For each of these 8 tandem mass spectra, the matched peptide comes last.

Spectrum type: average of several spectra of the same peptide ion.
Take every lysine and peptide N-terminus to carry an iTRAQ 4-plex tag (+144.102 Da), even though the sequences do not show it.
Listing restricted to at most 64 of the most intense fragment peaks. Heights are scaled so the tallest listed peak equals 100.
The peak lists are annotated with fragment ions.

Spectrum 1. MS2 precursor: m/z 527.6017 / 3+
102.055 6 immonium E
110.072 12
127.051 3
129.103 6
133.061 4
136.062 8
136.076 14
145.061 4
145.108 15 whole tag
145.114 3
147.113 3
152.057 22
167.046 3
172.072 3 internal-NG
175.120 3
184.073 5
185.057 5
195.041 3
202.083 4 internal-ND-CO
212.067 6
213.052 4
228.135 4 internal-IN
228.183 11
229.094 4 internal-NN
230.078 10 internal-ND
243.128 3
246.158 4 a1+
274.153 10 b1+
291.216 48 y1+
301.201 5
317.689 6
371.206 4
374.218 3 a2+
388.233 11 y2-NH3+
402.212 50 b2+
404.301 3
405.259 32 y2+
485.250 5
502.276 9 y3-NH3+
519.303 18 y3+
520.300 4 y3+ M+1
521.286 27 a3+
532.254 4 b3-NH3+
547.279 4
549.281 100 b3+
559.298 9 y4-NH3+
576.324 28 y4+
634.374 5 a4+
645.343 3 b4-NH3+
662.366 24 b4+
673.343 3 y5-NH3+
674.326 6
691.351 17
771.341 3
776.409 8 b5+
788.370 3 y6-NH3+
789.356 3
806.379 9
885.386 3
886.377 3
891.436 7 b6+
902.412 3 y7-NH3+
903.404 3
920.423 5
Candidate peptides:
1. EQFINDNGNNK - 0.99
Bond coverage: 10 of 10

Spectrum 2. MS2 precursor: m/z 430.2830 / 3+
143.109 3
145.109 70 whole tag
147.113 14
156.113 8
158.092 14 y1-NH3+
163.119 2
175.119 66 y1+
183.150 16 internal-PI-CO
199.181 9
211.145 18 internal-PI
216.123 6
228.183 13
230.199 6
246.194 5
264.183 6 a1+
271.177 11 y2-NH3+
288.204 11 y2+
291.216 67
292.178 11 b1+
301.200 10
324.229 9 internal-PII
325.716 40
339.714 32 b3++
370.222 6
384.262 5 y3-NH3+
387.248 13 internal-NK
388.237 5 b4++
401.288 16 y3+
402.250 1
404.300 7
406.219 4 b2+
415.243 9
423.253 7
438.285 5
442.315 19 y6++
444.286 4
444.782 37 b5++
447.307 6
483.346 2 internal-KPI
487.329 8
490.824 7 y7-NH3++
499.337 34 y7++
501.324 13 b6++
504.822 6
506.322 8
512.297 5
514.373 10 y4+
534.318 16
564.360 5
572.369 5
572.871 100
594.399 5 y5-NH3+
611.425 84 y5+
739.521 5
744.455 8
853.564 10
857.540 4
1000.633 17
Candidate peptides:
1. FNKPIIIR - 0.99
Bond coverage: 7 of 7

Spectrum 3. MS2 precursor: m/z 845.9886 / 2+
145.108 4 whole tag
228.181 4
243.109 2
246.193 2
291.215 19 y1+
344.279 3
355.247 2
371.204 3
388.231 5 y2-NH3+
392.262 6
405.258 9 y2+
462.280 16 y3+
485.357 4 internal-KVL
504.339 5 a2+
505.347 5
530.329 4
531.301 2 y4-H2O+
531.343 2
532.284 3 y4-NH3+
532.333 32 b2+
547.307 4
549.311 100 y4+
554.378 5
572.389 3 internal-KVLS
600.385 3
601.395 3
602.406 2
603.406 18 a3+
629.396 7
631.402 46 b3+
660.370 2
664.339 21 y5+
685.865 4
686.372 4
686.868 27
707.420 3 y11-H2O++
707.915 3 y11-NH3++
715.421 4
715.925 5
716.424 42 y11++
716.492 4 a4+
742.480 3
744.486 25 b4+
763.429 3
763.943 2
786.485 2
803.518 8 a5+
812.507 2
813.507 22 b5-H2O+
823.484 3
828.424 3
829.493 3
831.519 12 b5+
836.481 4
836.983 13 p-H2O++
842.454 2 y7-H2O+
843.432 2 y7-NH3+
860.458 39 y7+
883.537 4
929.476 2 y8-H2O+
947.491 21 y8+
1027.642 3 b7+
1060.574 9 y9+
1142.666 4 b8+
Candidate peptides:
1. DKVLSPVDSGNK - 0.99
Bond coverage: 10 of 11

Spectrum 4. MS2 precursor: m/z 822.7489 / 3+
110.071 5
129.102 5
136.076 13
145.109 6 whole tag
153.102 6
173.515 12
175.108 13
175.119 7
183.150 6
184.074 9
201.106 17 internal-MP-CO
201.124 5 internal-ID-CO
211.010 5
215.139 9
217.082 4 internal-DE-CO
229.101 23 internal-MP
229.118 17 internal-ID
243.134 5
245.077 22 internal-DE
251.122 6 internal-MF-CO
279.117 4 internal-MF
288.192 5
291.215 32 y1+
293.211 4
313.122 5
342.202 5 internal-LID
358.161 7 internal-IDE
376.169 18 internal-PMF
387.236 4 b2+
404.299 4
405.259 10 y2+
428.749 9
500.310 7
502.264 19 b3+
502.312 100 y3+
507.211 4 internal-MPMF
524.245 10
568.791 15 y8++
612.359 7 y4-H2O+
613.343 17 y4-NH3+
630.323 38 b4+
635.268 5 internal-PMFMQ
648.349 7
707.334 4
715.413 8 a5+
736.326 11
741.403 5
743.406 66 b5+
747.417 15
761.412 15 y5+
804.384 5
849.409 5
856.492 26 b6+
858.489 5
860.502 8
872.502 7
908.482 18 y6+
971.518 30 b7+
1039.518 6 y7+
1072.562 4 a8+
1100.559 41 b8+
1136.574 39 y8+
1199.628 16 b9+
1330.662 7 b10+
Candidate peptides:
1. EIDQLIDEVMPMFMQPNK - 0.99
Bond coverage: 15 of 17

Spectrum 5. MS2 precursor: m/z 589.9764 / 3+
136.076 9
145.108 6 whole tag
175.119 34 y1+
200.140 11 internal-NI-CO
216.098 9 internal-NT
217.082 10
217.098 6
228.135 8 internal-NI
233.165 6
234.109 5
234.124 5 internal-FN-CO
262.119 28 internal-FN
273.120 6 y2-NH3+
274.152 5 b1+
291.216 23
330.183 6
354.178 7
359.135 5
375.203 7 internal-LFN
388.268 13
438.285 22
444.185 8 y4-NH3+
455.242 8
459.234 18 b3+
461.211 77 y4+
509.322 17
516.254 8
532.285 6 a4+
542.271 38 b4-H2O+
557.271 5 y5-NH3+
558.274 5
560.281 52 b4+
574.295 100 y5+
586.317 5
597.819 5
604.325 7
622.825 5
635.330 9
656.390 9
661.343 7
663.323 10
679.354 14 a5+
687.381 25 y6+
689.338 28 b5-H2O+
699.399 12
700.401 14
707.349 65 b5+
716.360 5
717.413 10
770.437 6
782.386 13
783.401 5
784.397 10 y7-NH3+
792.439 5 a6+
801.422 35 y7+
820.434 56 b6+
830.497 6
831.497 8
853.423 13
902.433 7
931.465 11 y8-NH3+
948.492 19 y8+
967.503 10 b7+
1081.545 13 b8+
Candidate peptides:
1. EANTFLFNILGNDR - 0.99
Bond coverage: 10 of 13

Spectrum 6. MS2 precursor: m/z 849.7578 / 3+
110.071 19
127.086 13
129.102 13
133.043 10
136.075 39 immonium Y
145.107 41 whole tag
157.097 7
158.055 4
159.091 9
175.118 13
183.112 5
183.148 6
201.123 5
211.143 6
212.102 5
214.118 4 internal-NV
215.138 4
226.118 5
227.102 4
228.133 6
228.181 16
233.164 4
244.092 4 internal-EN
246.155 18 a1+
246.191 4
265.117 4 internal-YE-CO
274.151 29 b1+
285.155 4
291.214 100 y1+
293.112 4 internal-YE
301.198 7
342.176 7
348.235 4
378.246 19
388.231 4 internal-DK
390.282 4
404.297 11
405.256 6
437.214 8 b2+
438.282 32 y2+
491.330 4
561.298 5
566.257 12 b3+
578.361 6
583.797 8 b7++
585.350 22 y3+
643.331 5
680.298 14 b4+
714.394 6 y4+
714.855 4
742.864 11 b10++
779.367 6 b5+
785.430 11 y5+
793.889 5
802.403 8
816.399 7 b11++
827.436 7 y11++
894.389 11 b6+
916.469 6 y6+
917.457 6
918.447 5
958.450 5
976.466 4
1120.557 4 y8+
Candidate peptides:
1. EYENVDKFNGFMAEFFK - 0.99
Bond coverage: 15 of 16

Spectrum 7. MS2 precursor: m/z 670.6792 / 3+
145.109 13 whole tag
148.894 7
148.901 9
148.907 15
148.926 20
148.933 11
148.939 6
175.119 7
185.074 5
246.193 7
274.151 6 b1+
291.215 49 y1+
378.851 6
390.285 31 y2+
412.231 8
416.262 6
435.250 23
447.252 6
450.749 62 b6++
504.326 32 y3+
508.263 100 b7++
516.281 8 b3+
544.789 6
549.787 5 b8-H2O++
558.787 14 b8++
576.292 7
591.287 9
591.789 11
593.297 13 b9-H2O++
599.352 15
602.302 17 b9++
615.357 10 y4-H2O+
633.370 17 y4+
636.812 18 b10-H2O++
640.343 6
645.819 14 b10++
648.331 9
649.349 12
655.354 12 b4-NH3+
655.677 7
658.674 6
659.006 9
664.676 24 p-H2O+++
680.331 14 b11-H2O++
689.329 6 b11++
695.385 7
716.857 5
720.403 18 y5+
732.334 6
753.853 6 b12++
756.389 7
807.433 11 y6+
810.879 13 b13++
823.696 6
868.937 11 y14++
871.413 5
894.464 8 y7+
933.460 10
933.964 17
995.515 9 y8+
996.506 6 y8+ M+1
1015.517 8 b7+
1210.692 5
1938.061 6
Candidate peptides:
1. EIERLDDTSSSENVK - 0.99
Bond coverage: 11 of 14

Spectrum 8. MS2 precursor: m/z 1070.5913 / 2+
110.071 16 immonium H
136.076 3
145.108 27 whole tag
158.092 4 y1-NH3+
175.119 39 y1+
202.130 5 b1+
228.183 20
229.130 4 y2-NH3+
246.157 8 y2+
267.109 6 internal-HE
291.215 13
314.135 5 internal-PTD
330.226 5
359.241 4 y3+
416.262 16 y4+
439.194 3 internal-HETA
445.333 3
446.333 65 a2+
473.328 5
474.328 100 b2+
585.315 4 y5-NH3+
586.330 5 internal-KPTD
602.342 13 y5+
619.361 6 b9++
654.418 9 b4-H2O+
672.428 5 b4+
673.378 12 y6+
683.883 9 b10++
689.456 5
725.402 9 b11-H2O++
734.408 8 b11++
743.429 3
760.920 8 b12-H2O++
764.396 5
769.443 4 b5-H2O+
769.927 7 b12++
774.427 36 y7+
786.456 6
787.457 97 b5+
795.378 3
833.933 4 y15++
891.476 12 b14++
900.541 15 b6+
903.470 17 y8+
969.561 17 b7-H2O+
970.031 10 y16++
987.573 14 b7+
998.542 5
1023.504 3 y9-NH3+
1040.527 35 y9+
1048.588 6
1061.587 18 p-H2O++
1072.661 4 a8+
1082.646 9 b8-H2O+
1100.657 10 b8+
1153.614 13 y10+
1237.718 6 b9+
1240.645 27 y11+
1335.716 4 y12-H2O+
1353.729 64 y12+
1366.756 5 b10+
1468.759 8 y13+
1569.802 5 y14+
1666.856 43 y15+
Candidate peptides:
1. GKPTDLSIHETAWGLAR - 0.99
Bond coverage: 16 of 16 | Protein's organism: Plasmodium falciparum

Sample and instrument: Sample source (organism): Plasmodium falciparum. The peptide ions were fragmented by HCD.